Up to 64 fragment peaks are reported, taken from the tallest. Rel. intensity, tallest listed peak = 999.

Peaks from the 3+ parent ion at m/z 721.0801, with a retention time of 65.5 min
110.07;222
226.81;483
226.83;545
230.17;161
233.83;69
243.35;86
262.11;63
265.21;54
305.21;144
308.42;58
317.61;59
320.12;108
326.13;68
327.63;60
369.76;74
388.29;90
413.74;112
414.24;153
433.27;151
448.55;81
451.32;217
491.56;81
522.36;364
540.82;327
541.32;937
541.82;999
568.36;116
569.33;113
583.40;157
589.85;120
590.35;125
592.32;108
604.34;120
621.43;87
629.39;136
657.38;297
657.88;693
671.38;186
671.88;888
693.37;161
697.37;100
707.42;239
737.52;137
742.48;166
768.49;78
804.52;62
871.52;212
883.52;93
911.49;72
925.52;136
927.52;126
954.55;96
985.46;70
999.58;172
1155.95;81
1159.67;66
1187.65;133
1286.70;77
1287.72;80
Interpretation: (tmtpro)-GAPVIEQHAADFVAK(tmtpro) - 99%
Monoisotopic mass: 2160.2188 Da | Precursor mass error: -0.2 ppm | Intensity explained: 21%
Assignments:
110.07,imm. H
305.21,intact tag
433.27,b2
451.32,y1
522.36,y2
604.34,b9²⁺
621.43,y3
629.39,b4
697.37,b11²⁺
742.48,b5
768.49,y4
871.52,b6
883.52,y5
954.55,y6
999.58,b7

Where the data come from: Proteins were cut into peptides with trypsin. Acquisition instrument: Orbitrap Fusion Lumos.